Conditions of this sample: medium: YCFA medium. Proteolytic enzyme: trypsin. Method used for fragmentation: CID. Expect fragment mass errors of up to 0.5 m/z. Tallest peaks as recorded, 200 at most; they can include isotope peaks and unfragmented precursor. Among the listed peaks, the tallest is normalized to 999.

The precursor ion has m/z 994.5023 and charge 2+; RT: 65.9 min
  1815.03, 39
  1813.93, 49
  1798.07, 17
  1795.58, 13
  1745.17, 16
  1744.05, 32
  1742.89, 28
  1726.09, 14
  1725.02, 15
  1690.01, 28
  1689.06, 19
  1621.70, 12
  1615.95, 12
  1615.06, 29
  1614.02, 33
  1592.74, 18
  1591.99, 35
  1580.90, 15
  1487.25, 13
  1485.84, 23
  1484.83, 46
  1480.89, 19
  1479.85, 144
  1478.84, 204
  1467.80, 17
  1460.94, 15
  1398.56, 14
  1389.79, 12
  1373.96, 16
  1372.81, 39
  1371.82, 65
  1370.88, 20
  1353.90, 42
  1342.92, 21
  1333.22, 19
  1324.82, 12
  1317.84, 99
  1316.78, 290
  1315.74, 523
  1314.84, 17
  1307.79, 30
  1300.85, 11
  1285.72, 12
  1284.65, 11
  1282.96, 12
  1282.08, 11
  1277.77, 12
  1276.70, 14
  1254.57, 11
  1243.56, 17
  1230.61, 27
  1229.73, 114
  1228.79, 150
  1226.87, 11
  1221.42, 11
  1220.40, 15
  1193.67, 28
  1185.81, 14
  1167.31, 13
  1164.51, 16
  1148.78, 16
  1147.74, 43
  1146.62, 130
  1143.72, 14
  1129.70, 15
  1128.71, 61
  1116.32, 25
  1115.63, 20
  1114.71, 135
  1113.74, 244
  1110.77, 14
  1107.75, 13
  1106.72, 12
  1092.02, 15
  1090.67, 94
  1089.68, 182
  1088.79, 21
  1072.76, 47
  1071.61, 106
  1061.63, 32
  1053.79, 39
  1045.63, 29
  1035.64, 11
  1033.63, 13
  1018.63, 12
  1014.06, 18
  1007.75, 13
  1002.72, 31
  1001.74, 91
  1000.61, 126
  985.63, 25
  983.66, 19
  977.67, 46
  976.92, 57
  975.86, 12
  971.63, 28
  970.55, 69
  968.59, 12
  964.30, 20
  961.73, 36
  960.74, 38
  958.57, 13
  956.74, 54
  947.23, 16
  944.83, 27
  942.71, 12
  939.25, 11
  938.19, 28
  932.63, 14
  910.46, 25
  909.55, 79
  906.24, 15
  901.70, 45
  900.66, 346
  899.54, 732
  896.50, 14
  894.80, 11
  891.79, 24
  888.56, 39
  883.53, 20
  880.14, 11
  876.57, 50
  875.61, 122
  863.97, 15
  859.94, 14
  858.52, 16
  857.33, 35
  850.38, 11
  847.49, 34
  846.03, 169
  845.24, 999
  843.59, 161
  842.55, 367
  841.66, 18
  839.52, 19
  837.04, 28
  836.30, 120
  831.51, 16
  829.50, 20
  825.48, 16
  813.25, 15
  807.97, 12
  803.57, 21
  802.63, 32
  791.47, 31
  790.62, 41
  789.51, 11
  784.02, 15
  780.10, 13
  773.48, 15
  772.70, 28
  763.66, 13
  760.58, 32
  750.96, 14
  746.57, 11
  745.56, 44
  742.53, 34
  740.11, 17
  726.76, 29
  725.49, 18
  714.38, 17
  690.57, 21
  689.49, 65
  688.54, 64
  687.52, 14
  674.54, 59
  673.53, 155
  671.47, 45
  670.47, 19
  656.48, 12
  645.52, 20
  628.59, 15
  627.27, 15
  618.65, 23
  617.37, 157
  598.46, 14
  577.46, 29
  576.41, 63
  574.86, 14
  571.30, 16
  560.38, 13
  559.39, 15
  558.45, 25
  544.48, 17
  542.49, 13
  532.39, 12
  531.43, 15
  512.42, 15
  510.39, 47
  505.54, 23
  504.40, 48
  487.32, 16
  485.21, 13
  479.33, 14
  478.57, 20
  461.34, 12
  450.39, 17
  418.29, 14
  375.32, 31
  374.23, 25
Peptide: LGEPLYSDITGPGALEEAR
ID confidence: almost certain
Mods: none
Molecular formula: C87H138N22O31
Theoretical neutral mass: 1986.9898 Da
Cleavages seen: 18 of 18
Source protein: Condensation domain-containing protein (SAMN02745229_02180, A0A1M5ZDZ8)
Taxon: Butyrivibrio fibrisolvens
Observed mass: 1986.990 Da
Order taken from the database: none
Peak annotations: [(375.32, "y3"), (504.40, "y4"), (510.39, "b5"), (617.37, "y5"), (645.52, "a6"), (671.47, "y6-NH3"), (673.53, "b6"), (674.54, "b6 iso1"), (688.54, "y6"), (742.53, "b7-H2O"), (745.56, "y7"), (746.57, "y7 iso1"), (760.58, "b7"), (836.30, "y16-H2O++"), (842.55, "y8"), (843.59, "y8 iso1"), (845.24, "y16++"), (847.49, "a8"), (875.61, "b8"), (876.57, "b8 iso1"), (899.54, "y9"), (900.66, "y9 iso1"), (909.55, "y17++"), (938.19, "y18++"), (970.55, "b9-H2O"), (971.63, "b9-H2O iso1"), (985.63, "parent-H2O++"), (1000.61, "y10"), (1001.74, "y10 iso1"), (1061.63, "a10"), (1071.61, "b10-H2O"), (1072.76, "b10-H2O iso1"), (1089.68, "b10"), (1090.67, "b10 iso1"), (1113.74, "y11"), (1114.71, "y11 iso1"), (1128.71, "b11-H2O"), (1129.70, "b11-H2O iso1"), (1146.62, "b11"), (1147.74, "b11 iso1"), (1228.79, "y12"), (1229.73, "y12 iso1"), (1315.74, "y13"), (1316.78, "y13 iso1"), (1371.82, "b14"), (1372.81, "b14 iso1"), (1478.84, "y14"), (1479.85, "y14 iso1"), (1484.83, "b15"), (1485.84, "b15 iso1"), (1591.99, "y15"), (1614.02, "b16"), (1615.06, "b16 iso1"), (1742.89, "b17"), (1744.05, "b17 iso1"), (1813.93, "b18"), (1815.03, "b18 iso1")]